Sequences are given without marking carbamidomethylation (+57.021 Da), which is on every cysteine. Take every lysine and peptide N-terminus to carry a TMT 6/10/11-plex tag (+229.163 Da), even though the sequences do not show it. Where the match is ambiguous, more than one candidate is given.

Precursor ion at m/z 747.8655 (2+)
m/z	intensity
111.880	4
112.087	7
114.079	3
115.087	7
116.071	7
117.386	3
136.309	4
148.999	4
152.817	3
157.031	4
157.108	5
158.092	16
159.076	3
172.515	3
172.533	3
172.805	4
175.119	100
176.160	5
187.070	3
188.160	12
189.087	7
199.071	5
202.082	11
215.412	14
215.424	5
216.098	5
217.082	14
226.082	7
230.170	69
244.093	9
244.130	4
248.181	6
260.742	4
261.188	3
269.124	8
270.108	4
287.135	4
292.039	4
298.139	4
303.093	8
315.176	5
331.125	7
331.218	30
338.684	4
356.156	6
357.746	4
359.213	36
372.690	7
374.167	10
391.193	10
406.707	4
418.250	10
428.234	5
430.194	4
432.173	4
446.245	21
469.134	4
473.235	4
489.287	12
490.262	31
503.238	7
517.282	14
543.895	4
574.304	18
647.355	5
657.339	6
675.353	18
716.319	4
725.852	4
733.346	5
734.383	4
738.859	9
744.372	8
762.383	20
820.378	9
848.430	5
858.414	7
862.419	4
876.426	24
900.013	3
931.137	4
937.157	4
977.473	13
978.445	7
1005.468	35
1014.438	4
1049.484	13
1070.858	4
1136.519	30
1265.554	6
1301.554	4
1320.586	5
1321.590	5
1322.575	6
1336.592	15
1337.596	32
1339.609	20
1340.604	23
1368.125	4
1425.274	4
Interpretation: ESAGTSNEVSER
How sure: almost certain, 99%
Also possible: n/a
Modifications: only the fixed ones
Chemical formula: C56[13C]4H100N17[15N]O26
Precursor error: +0.3 ppm
Bonds covered: 10 of 11
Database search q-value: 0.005
Protein: Serine-repeat antigen protein 5 (SERA5, Q9TY95)
Location: 903-914
Organism: Plasmodium falciparum
Precursor neutral mass: 1493.716 Da
Cleavage: one end was not made by the enzyme
Ions assigned: y1 = 175.12, y3 = 391.19, y4 = 490.26, y6 = 733.35, y7 = 820.38, y9 = 978.45, y10 = 1049.48, y11 = 1136.52, b1 = 359.21, b2 = 446.25, b3 = 517.28, b4 = 574.30, b5 = 675.35, b6 = 762.38, b7 = 876.43, b8 = 1005.47, y1-H2O = 157.11, y1-NH3 = 158.09, y2-NH3 = 287.14, y3-NH3 = 374.17, y4-NH3 = 473.24, y6-NH3 = 716.32, b2-H2O = 428.23, b5-H2O = 657.34, b6-H2O = 744.37, b7-H2O = 858.41, a1 = 331.22, a2 = 418.25, a3 = 489.29, a5 = 647.36, a6 = 734.38, a7 = 848.43, a8 = 977.47, parent-H2O++ = 738.86, internal-SA = 159.08, internal-TS = 189.09, internal-SE-H2O = 199.07, internal-SN = 202.08, internal-SAG = 216.10, internal-SE = 217.08, internal-NE-H2O = 226.08, internal-NE = 244.09, internal-SNE = 331.13, internal-SNEV = 430.19, internal-TSNE = 432.17, imm R-NH3 = 112.09, tag ion = 230.17

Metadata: Organism(s): Plasmodium falciparum. Sample conditions: run type: fraction series; material: live cells; treatment: SC83288 dose series and vehicle (DMSO); thermal challenge temperature: 37 °C; TMT channels: 10-point SC83288 concentration range and DMSO; fraction: 8. The sample was digested using trypsin. Mass spectrometer Q Exactive, fragmentation HCD.